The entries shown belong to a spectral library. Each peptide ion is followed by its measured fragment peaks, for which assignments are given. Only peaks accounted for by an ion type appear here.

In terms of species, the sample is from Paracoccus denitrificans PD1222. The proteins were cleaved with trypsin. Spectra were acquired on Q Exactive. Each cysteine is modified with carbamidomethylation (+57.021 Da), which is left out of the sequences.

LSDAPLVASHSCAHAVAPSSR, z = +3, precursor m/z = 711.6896
173.13 19 a2
175.12 32 y1
183.11 6 b2-H2O
201.12 16 b2
268.17 5 internal-VAP
274.10 28 internal-SDA
298.14 35 b3-H2O
310.21 19 internal-PLV
316.15 66 b3
359.19 17 a4
369.17 7 b4-H2O
381.25 4 internal-APLV
387.19 18 b4
446.24 37 y4
484.25 11 b5
517.27 38 y5
571.78 10 y11 2+
606.64 11 y18 3+
616.35 21 y6
640.30 16 y12 2+
683.82 29 y13 2+
687.38 24 y7
719.34 54 y14 2+
759.87 5 y15-H2O 2+
768.87 52 y15 2+
806.42 66 y8-H2O
824.45 17 y8
825.42 19 y16 2+
864.94 5 y17-H2O 2+
865.43 8 y17-NH3 2+
873.94 100 y17 2+
895.47 4 y9
909.46 6 y18 2+
966.99 11 y19 2+
1010.50 4 y20 2+
1010.99 10 y20 2+ iso1
1055.51 10 y10
1142.54 18 y11
1366.64 5 y13
1437.67 4 y14
ID confidence: 99%